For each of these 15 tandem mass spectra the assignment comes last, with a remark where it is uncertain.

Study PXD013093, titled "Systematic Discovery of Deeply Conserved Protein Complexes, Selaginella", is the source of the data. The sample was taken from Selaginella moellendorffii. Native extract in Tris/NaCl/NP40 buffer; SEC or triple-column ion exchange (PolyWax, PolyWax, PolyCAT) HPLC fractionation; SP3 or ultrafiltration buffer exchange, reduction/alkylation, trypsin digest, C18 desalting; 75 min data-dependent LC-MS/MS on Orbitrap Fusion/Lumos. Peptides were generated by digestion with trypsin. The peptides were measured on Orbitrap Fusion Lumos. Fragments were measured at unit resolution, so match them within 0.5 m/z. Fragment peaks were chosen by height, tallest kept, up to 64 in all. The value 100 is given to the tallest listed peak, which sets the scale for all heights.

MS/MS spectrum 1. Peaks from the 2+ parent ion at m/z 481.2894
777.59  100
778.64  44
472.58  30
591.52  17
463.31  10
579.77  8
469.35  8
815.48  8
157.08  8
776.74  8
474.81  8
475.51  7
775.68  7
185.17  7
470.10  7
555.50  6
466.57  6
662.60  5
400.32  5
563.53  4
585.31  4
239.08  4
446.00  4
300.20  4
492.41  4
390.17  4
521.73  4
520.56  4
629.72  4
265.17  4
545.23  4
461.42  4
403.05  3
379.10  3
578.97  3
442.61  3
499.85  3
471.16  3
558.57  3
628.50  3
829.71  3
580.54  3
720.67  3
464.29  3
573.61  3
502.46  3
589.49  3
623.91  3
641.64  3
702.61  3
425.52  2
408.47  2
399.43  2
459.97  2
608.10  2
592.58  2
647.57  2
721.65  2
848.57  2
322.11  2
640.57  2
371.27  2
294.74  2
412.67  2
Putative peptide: ALGEAIFLK
Assignment confidence: 0.99
Matched intensity: 51%; Bond coverage: 6 of 8
Assignments:
mz,ion
185.17,b2
371.27,b4
472.58,precursor-H2O++
520.56,y4
555.50,b6
591.52,y5
592.58,y5 iso1
720.67,y6
777.59,y7
778.64,y7 iso1
815.48,b8

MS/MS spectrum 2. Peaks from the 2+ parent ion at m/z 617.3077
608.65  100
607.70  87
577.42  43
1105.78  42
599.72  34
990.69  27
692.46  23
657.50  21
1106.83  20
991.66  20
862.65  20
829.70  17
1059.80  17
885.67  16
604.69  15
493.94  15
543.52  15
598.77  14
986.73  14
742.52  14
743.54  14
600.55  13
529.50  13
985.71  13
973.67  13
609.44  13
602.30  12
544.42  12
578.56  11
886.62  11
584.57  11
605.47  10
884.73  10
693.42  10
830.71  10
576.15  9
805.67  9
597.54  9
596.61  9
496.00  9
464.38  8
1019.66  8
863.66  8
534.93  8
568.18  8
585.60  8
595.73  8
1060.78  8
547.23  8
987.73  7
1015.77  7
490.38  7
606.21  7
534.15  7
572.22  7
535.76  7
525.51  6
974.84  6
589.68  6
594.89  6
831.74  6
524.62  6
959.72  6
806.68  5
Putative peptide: KDQGIDLSSDR
Assignment confidence: 0.99
Matched intensity: 44%; Bond coverage: 8 of 10
Assignments:
mz,ion
464.38,y4
496.00,y9++
525.51,b5-NH3
577.42,y5
578.56,y5 iso1
608.65,precursor-H2O++
657.50,b6
692.46,y6
693.42,y6 iso1
805.67,y7
806.68,y7 iso1
862.65,y8
863.66,y8 iso1
973.67,y9-NH3
974.84,y9-NH3 iso1
990.69,y9
991.66,y9 iso1
1059.80,b10
1060.78,b10 iso1
1105.78,y10
1106.83,y10 iso1

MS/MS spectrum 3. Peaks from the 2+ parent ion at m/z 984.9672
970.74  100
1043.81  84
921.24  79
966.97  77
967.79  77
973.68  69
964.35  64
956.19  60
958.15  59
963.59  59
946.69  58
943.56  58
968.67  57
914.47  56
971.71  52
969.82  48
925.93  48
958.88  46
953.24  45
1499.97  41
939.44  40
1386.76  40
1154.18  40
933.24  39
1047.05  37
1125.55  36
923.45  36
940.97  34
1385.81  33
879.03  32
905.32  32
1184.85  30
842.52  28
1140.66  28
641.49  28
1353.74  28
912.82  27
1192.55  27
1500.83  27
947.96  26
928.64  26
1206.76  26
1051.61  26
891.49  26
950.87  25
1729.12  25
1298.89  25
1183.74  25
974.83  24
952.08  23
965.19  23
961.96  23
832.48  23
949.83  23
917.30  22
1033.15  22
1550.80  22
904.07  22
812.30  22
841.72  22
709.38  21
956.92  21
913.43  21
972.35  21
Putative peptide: LQDINSDNVEYLM(+15.99)AAEK
Assignment confidence: 0.90
Matched intensity: 11%; Bond coverage: 4 of 16
Assignments:
mz,ion
928.64,y16++
970.74,y8
971.71,y8 iso1
1051.61,y9-H2O
1183.74,y10
1385.81,y12

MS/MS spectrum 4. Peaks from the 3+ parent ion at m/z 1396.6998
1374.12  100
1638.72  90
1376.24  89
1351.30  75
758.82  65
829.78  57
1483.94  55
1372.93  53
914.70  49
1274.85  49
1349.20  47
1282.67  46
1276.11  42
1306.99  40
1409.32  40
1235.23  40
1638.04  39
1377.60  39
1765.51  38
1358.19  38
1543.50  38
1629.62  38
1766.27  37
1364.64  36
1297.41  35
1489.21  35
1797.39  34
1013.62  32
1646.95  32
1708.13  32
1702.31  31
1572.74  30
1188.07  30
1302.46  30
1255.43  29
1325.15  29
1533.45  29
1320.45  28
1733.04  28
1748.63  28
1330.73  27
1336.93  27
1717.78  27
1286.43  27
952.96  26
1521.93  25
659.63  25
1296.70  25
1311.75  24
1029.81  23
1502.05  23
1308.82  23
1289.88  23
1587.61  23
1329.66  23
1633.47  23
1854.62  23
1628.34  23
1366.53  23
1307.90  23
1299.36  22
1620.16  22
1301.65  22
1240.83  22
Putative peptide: FAVLDGPTIPIVGEGEAEANDSYVEQLVSSAEAAVEEIIR
Assignment confidence: 0.90
Matched intensity: 22%; Bond coverage: 9 of 39
Assignments:
mz,ion
659.63,y5
758.82,y6
829.78,y7
914.70,b9
1029.81,y9
1188.07,y11
1274.85,y12
1297.41,y24++
1374.12,y13
1638.04,y31++
1765.51,b35++

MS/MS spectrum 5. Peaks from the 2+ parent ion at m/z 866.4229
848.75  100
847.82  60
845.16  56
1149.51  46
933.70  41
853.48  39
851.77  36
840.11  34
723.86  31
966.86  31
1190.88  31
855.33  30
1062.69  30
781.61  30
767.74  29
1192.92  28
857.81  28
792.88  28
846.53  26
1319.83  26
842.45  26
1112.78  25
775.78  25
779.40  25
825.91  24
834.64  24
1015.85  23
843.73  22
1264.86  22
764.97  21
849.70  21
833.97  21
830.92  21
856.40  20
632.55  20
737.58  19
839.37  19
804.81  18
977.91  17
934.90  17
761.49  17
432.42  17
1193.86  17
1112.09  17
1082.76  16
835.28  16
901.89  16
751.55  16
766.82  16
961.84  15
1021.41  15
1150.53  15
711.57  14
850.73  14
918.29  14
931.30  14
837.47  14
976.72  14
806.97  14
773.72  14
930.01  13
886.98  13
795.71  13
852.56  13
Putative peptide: EPSVEQEATETVSAVR
Assignment confidence: 0.90
Matched intensity: 17%; Bond coverage: 7 of 15
Assignments:
mz,ion
432.42,y4
632.55,y6
761.49,y7
781.61,b7-H2O
857.81,precursor-H2O++
933.70,y9
1062.69,y10
1082.76,b10-H2O
1190.88,y11
1319.83,y12

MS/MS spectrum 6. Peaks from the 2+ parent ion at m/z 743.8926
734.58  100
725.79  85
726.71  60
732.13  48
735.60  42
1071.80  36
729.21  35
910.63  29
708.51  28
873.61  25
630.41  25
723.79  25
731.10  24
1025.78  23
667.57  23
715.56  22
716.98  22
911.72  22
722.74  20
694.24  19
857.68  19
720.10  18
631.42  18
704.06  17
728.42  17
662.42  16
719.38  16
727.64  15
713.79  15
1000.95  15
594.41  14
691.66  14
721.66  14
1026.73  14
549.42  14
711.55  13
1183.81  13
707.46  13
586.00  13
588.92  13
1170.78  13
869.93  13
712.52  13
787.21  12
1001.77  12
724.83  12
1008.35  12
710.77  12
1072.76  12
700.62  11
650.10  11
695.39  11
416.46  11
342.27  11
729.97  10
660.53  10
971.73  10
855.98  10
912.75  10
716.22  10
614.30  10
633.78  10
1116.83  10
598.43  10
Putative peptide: VAEADKQDVDVAVK
Assignment confidence: 0.99
Matched intensity: 20%; Bond coverage: 5 of 13
Assignments:
mz,ion
416.46,y4
614.30,b6
630.41,y6
734.58,precursor-H2O++
857.68,b8
873.61,y8
1071.80,b10
1072.76,b10 iso1
1116.83,y10
1170.78,b11

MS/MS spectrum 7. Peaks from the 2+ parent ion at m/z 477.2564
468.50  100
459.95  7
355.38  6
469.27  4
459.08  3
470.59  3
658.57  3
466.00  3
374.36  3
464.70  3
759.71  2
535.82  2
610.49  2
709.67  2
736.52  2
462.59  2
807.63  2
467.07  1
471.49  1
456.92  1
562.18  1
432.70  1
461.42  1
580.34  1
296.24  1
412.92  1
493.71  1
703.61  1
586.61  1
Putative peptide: EDVHVGVAK
Assignment confidence: 0.99
Matched intensity: 67%; Bond coverage: 2 of 8
Assignments:
mz,ion
355.38,y7++
374.36,y4
468.50,precursor-H2O++

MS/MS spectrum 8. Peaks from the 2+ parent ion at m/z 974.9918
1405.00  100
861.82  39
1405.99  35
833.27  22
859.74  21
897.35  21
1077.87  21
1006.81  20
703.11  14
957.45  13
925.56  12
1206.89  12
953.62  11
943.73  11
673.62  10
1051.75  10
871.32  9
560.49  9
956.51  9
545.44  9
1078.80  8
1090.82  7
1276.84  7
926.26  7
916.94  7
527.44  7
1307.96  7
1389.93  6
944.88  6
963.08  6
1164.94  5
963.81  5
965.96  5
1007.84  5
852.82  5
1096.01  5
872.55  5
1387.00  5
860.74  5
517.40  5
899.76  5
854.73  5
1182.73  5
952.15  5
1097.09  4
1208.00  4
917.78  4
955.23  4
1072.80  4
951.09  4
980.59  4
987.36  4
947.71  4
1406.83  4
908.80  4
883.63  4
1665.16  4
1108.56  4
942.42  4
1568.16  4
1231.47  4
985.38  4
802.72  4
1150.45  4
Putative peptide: VGAGPYPTEAFGELGQSLR
Assignment confidence: 0.99
Matched intensity: 71%; Bond coverage: 13 of 18
Assignments:
mz,ion
527.44,b6-H2O
545.44,b6
560.49,y5
673.62,y6
703.11,y13++
802.72,y7
833.27,y15++
854.73,b9-H2O
859.74,y8
860.74,y8 iso1
861.82,y16++
897.35,y17++
925.56,b10-H2O or y18++
943.73,b10
944.88,b10 iso1
1006.81,y9
1007.84,y9 iso1
1072.80,b11-H2O
1077.87,y10
1078.80,y10 iso1
1090.82,b11
1206.89,y11
1208.00,y11 iso1
1276.84,b13
1307.96,y12
1387.00,y13-H2O
1389.93,b14
1405.00,y13
1405.99,y13 iso1
1568.16,y14
1665.16,y15

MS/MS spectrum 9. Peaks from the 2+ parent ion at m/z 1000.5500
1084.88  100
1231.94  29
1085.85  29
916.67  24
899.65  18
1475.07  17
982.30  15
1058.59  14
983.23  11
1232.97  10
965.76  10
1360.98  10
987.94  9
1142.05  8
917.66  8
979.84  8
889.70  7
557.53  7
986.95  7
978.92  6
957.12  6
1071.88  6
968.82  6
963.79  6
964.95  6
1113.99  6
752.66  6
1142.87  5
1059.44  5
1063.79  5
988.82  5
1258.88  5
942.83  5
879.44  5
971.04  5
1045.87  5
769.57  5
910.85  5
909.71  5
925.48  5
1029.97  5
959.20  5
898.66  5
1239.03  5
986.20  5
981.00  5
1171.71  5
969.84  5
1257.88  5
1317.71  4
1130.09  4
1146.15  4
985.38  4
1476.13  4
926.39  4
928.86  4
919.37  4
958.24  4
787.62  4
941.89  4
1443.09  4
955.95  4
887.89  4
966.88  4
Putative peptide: LLEAVNEFPPTMLILGSR
Assignment confidence: 0.90
Matched intensity: 51%; Bond coverage: 6 of 17
Assignments:
mz,ion
752.66,b7-NH3
769.57,b7
787.62,y14++
898.66,b8-H2O
899.65,b8-NH3
916.67,b8
917.66,b8 iso1
987.94,y9
988.82,y9 iso1
1084.88,y10
1085.85,y10 iso1
1231.94,y11
1232.97,y11 iso1
1360.98,y12
1475.07,y13
1476.13,y13 iso1

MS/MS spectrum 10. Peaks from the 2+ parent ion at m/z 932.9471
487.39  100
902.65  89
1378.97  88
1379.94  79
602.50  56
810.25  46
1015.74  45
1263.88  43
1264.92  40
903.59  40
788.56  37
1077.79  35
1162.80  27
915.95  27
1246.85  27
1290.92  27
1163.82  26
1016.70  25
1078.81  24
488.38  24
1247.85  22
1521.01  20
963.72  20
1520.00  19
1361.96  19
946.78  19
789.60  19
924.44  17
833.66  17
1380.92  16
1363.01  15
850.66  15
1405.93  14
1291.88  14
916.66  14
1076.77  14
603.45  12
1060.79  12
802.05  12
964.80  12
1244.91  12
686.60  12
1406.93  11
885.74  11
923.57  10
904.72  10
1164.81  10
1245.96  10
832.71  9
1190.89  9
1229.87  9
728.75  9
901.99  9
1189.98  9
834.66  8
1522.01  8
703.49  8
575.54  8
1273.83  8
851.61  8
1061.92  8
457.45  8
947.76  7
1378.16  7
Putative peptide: VFVNDQFLNWDPENK
Assignment confidence: 0.99
Matched intensity: 80%; Bond coverage: 10 of 14
Assignments:
mz,ion
487.39,y4
488.38,y4 iso1
575.54,b5
602.50,y5
603.45,y5 iso1
686.60,b6-NH3
703.49,b6
788.56,y6
789.60,y6 iso1
810.25,y13++
832.71,b7-H2O
833.66,b7-NH3
834.66,b7-NH3 iso1
850.66,b7
851.61,b7 iso1
902.65,y7
903.59,y7 iso1
946.78,b8-NH3
947.76,b8-NH3 iso1
963.72,b8
964.80,b8 iso1
1015.74,y8
1016.70,y8 iso1
1060.79,b9-NH3
1061.92,b9-NH3 iso1
1077.79,b9
1078.81,b9 iso1
1162.80,y9
1246.85,b10-NH3
1247.85,b10-NH3 iso1
1263.88,b10
1264.92,b10 iso1
1273.83,y10-NH3
1290.92,y10
1291.88,y10 iso1
1378.97,b11
1379.94,b11 iso1
1405.93,y11
1406.93,y11 iso1
1520.00,y12
1521.01,y12 iso1

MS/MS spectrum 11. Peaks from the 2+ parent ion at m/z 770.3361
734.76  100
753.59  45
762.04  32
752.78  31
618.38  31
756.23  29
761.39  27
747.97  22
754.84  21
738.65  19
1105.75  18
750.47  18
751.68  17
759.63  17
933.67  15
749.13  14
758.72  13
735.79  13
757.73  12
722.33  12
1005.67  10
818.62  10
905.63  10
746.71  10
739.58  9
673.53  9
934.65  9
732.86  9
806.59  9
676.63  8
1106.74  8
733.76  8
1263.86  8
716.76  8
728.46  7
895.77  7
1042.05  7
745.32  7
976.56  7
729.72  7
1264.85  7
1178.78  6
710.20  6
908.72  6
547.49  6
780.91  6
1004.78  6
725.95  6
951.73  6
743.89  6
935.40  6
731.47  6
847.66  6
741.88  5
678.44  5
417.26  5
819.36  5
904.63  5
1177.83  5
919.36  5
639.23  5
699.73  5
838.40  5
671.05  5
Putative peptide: M(+15.99)ESATADSIAEDAGR
Assignment confidence: 0.99
Matched intensity: 21%; Bond coverage: 8 of 14
Assignments:
mz,ion
417.26,b4-H2O
547.49,y5
618.38,y6
722.33,b7
731.47,y7
761.39,precursor-H2O++
818.62,y8
904.63,b9-H2O
933.67,y9
934.65,y9 iso1
1004.78,y10
1105.75,y11
1106.74,y11 iso1
1263.86,y13
1264.85,y13 iso1

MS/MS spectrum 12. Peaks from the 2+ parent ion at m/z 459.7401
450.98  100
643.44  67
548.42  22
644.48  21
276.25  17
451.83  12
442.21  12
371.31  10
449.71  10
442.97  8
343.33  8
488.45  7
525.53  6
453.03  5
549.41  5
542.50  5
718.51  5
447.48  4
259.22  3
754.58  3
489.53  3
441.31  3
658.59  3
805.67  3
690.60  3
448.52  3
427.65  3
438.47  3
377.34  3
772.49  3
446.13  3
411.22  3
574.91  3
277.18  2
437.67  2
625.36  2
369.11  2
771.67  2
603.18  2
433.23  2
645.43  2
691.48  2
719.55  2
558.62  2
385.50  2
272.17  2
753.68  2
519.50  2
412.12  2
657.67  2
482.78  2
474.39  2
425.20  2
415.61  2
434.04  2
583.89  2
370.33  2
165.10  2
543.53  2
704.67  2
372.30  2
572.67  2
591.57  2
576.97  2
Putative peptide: FQTTFFK
Assignment confidence: 0.99
Matched intensity: 53%; Bond coverage: 4 of 6
Assignments:
mz,ion
259.22,b2-NH3
276.25,b2
377.34,b3
441.31,y3
450.98,precursor-H2O++
542.50,y4
543.53,y4 iso1
643.44,y5
644.48,y5 iso1
772.49,b6

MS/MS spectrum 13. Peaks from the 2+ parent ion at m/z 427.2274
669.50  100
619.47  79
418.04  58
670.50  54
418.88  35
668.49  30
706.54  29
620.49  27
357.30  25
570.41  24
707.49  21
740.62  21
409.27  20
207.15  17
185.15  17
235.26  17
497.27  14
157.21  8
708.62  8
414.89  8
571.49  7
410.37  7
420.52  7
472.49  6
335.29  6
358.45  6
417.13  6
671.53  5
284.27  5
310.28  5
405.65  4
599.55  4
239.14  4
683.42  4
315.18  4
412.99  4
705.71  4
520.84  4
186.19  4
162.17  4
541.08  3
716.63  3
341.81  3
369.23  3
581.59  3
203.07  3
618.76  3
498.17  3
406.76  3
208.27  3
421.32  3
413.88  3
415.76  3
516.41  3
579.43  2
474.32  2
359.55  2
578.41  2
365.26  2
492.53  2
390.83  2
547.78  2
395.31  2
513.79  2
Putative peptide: FSFDPIK
Assignment confidence: 0.95
Matched intensity: 40%; Bond coverage: 5 of 6
Assignments:
mz,ion
207.15,a2
235.26,b2
357.30,y3
358.45,y3 iso1
418.04,precursor-H2O++
472.49,y4
497.27,b4
498.17,b4 iso1
619.47,y5
620.49,y5 iso1
706.54,y6
707.49,b6
708.62,b6 iso1

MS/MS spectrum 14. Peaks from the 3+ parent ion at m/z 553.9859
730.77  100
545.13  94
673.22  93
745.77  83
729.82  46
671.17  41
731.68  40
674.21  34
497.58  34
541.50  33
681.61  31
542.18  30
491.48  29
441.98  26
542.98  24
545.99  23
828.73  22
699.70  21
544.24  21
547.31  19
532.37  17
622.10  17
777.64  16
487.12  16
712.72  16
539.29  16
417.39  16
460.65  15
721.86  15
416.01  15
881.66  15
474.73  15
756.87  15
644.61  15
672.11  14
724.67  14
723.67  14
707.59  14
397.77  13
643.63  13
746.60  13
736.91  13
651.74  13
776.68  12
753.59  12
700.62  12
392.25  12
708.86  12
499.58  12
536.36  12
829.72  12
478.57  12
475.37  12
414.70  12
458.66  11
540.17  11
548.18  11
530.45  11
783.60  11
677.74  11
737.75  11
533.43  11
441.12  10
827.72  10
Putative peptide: AVQELGHNVEIILPK
Assignment confidence: 0.45
Assignments:
mz,ion
474.73,b9++
497.58,y13+++
539.29,b10++
541.50,b5
681.61,y12++
708.86,b13++
745.77,y13++

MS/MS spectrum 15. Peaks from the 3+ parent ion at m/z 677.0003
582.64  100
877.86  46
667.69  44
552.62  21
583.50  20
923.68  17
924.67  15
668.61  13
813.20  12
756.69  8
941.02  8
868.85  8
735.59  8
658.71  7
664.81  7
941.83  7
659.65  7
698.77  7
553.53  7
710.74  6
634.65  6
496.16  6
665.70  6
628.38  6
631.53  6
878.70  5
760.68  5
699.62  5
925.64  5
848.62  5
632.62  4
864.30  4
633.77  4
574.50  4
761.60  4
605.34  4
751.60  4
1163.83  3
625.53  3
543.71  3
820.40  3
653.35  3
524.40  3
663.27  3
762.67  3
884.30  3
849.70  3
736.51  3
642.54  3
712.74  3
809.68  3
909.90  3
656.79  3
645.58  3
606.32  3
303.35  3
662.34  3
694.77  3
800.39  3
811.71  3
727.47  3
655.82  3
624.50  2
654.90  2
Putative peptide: FKEISNAYEVLSDDDKR
Assignment confidence: 0.99
Matched intensity: 33%; Bond coverage: 5 of 16
Assignments:
mz,ion
582.64,b10-H2O++
605.34,b5
655.82,y11++
756.69,y13++
813.20,y14++
877.86,y15++